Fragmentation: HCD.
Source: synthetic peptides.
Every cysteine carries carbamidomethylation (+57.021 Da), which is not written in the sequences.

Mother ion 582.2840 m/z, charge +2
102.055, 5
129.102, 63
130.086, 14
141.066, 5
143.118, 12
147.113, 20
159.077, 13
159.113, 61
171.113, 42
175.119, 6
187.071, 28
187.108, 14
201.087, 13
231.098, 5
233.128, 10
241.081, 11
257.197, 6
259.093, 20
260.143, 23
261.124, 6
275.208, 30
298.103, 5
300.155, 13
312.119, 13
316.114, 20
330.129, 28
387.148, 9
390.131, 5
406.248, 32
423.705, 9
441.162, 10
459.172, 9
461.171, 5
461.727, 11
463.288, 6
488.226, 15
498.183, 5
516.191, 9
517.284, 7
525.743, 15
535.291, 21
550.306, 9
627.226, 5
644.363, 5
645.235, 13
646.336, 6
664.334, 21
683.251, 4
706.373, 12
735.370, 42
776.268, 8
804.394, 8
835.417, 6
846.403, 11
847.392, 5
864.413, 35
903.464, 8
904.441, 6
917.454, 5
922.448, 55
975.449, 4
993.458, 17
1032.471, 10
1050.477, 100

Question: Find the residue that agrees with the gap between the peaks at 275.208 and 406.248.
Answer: The spacing of 131.040 matches methionine (M), whose residue mass is 131.040.

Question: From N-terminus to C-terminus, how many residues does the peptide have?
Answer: 10 residues.

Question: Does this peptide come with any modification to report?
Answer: No, nothing to report.

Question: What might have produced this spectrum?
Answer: IGEEAEEMKK (0.99)

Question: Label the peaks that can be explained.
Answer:
102.055 → immonium E
129.102 → y1-18
130.086 → y1-17
143.118 → a2
147.113 → y1
159.077 → internal-GE-28
171.113 → b2
187.071 → internal-GE
201.087 → internal-EA
231.098 → internal-EE-28
241.081 → internal-EE-18
257.197 → y2-18
259.093 → internal-EE
260.143 → internal-MK
275.208 → y2
298.103 → internal-GEE-18
300.155 → b3
312.119 → internal-EEA-18
316.114 → internal-GEE
330.129 → internal-EEA
387.148 → internal-GEEA
390.131 → internal-EEM
406.248 → y3
423.705 → y7-18^2
459.172 → internal-EEAE
461.171 → internal-AEEM
488.226 → y8-18^2
517.284 → y4-18
525.743 → y9^2
535.291 → y4
664.334 → y5
735.370 → y6
846.403 → y7-18
847.392 → y7-17
864.413 → y7
975.449 → y8-18
993.458 → y8
1032.471 → y9-18
1050.477 → y9